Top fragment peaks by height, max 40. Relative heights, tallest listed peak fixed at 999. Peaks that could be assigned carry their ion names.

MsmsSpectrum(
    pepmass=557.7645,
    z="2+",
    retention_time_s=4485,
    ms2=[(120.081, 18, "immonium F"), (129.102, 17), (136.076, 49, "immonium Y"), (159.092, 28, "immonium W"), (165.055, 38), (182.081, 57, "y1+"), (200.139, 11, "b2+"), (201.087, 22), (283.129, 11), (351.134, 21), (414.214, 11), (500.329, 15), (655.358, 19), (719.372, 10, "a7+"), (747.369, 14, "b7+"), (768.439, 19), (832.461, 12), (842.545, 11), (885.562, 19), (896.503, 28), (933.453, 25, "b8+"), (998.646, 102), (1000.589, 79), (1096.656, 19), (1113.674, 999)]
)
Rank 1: AKFVDGEWY [highly likely]
Mods: none
Elemental formula: C54H71N11O15
Monoisotopic mass: 1113.5131 Da
Precursor mass error: +1.2 ppm
Matched intensity: 13%
Backbone bonds with an ion: 3 of 8
Protein match: Staphylococcal nuclease domain-containing protein 1 (SND1, Q7KZF4)
Location: 738-746
Protein's organism: Homo sapiens
Precursor neutral mass: 1113.514 Da
Residues whose order the peaks leave open: A1-K2, F3-E7

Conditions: The sample was obtained from Homo sapiens. Sample conditions: material: primary tumor tissue (colon); clinical group: colorectal adenocarcinoma; extract: HLA class I peptides (W6/32 immunoprecipitation). The peptides under study were measured in the absence of a protease digestion step. Acquisition instrument: Orbitrap Ascend.